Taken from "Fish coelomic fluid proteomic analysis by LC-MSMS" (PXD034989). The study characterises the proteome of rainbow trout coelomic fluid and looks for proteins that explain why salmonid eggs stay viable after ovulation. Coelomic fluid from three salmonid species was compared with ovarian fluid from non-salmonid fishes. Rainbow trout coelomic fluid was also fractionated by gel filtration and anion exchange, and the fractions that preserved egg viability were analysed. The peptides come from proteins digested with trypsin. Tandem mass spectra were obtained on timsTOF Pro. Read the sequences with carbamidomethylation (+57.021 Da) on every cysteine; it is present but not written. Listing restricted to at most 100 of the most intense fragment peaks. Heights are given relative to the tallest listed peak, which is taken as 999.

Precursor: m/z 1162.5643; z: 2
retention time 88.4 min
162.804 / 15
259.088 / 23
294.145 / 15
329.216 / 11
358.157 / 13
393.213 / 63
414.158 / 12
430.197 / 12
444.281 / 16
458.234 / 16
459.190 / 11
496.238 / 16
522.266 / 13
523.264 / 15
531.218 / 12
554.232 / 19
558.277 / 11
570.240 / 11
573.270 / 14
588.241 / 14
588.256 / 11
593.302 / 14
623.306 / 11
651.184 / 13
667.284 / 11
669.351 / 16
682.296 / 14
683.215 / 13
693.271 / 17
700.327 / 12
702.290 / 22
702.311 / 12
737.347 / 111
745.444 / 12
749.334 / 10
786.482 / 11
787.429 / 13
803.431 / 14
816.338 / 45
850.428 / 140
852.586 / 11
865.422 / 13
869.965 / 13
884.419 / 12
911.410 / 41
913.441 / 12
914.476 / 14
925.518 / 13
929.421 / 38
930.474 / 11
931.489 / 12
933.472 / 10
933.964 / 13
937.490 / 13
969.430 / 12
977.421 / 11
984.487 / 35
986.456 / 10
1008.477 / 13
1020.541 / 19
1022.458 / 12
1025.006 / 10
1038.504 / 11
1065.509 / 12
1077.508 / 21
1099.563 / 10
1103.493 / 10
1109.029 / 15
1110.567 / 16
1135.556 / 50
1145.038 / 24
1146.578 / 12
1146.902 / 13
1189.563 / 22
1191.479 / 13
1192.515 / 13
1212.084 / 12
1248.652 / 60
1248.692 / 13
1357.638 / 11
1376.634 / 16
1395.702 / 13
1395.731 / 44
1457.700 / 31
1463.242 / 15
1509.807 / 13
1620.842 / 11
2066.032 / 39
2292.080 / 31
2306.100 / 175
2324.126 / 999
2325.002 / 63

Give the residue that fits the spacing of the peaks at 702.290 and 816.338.
Observed difference: 114.048. Matching residue: asparagine (N). Residue mass: 114.043.

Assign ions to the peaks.
b2 259.088
y2 294.145
y3-CH4SO 329.216
b3 358.157
y3 393.213
y4 522.266
b5-H2O 570.240
b5 588.256
y5 623.306
b6 702.290
y6 737.347
b7 816.338
y7 850.428
b8-H2O 911.410
b8 929.421
y8-H2O 931.489
y16^2 933.472
y9 1020.541
y18-NH3^2 1025.006
y10 1135.556
b10 1189.563
y11 1248.652
b12-H2O 1357.638
y12 1395.731
b13-NH3 1457.700
y18 2066.032
p 2324.126

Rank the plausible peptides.
1) EEVTENNLFLDAVLNTEVM[+15.9949]K | firm, 99%

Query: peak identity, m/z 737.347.
At m/z 737.347 the ion is y6, which denotes the last 6 residues (NTEVMK), charge 1+.

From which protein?
Uridylate-specific endoribonuclease (GSONMT00002993001, A0A060WLX1, Oncorhynchus mykiss), residues 194 to 213 (not unique: other genes encoding it, 3).